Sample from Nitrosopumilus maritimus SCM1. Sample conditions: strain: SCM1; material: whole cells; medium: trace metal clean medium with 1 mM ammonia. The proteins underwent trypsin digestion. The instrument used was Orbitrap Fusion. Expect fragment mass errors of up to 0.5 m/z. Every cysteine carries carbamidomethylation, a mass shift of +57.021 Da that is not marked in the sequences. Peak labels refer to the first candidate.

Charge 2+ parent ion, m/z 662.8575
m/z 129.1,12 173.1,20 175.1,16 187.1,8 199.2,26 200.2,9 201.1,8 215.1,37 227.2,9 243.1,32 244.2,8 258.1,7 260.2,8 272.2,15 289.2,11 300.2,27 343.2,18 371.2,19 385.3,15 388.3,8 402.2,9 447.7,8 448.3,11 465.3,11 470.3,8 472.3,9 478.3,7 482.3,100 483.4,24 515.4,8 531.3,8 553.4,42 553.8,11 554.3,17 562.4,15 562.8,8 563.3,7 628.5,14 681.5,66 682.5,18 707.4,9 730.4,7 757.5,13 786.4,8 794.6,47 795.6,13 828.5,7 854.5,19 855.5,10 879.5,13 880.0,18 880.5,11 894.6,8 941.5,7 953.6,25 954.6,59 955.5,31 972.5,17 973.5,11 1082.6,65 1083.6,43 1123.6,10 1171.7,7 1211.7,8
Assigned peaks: 175.1 = y1 | 215.1 = a2 | 243.1 = b2 | 272.2 = a3 | 300.2 = b3 | 343.2 = a4 | 371.2 = b4 | 385.3 = y3 | 465.3 = y4-NH3 | 482.3 = y4 | 483.4 = y4 isotope | 531.3 = b5 | 553.4 = y5 | 681.5 = y6 | 682.5 = y6 isotope | 794.6 = y7 | 795.6 = y7 isotope | 954.6 = y8 | 955.5 = y8 isotope | 1082.6 = y10 | 1083.6 = y10 isotope | 1211.7 = y11
Suggested sequence: LEGACLQAPPIR, probability 0.99
Modifications: only the fixed ones
Explained intensity: 61%
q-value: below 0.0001
Residues whose order the peaks leave open: P10-I11